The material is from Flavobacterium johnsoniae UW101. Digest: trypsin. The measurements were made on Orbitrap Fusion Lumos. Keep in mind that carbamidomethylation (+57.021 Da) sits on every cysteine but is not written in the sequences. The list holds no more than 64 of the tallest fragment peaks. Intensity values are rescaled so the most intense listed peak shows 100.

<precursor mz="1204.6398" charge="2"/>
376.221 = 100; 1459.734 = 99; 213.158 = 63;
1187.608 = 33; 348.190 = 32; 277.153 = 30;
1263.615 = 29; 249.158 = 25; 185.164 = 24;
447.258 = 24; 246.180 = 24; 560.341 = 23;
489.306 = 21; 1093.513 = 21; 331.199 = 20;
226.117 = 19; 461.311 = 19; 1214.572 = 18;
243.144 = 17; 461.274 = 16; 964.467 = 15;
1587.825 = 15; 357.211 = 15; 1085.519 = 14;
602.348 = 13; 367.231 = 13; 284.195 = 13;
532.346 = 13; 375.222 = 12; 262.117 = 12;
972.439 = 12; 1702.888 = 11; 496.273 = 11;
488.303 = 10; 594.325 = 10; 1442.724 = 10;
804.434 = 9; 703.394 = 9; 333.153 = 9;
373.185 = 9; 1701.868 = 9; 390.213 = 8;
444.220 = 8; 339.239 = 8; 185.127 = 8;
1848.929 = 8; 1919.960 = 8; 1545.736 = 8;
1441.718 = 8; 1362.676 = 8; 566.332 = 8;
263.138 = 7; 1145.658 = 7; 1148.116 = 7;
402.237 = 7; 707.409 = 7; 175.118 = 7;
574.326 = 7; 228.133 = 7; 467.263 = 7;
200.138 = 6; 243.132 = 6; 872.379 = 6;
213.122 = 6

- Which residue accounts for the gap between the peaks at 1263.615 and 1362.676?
  The spacing of 99.061 matches valine (V), whose residue mass is 99.068.

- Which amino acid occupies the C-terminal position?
  K (lysine).

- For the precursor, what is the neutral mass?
  2407.265 Da. Working: subtract the proton mass 1.00728 from the m/z, then multiply by 2.

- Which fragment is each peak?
  m/z 246.180: y2
m/z 375.222: y3
m/z 488.303: y4
m/z 602.348: y5
m/z 703.394: y6
m/z 804.434: y7
m/z 964.467: y8
m/z 1093.513: y9
m/z 1263.615: y11
m/z 1362.676: y12
m/z 1459.734: y13
m/z 1587.825: y14
m/z 1701.868: y15
m/z 1848.929: y16
m/z 1919.960: y17
m/z 1148.116: y20++
m/z 213.158: b2
m/z 376.221: b3
m/z 489.306: b4
m/z 560.341: b5
m/z 707.409: b6
m/z 1145.658: b10
m/z 357.211: y3-H2O
m/z 1441.718: y13-H2O
m/z 1442.724: y13-NH3
m/z 185.164: a2
m/z 461.311: a4
m/z 532.346: a5
m/z 185.127: internal LA
m/z 200.138: internal NL-CO
m/z 228.133: internal NL
m/z 243.132: internal IE
m/z 243.144: internal NK
m/z 249.158: internal YL-CO
m/z 262.117: internal FN
m/z 263.138: internal VY
m/z 277.153: internal YL
m/z 333.153: internal AFN
m/z 348.190: internal YLA
m/z 367.231: internal PVGI
m/z 390.213: internal FNK
m/z 447.258: internal VYLA
m/z 496.273: internal PVGIE

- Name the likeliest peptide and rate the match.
  LVYLAFNKPVGIECTTNLEVK (prob. 0.99)

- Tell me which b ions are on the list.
  b2, b3, b4, b5, b6 and b10.

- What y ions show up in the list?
  y2, y3, y4, y5, y6, y7, y8, y9, y11, y12, y13, y14, y15, y16, y17 and y20.